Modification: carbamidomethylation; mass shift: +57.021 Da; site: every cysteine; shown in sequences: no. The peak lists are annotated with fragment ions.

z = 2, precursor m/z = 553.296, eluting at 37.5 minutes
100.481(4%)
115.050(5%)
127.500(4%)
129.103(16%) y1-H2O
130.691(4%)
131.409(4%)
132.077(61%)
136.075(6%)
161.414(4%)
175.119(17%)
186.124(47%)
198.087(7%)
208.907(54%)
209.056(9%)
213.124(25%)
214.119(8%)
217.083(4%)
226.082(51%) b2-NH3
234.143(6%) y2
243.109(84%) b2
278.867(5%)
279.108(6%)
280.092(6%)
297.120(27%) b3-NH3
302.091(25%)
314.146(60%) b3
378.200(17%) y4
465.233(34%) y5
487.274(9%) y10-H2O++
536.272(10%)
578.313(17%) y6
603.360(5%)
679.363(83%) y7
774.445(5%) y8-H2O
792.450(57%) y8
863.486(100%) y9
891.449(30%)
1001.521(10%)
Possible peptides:
1. NQAITLSGSSK, probability 0.99
Mods: none | Elemental formula: C45H80N14O18 | Backbone bonds with an ion: 7 of 10 | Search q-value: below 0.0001 | Protein: ABC transporter ATP-binding protein (BSQ49_00855, A0A3S6QRM8) | Protein positions: 405-415

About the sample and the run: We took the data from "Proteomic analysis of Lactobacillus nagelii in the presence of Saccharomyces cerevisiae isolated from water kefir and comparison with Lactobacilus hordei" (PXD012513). Conditions of this sample: organism: Liquorilactobacillus hordei; strain: TMW 1.1822; material: whole culture cells; treatment: none (single culture); time: 10 hour; medium: water kefir medium. enzyme=trypsin. Instrument: Q Exactive HF (fragmentation by HCD).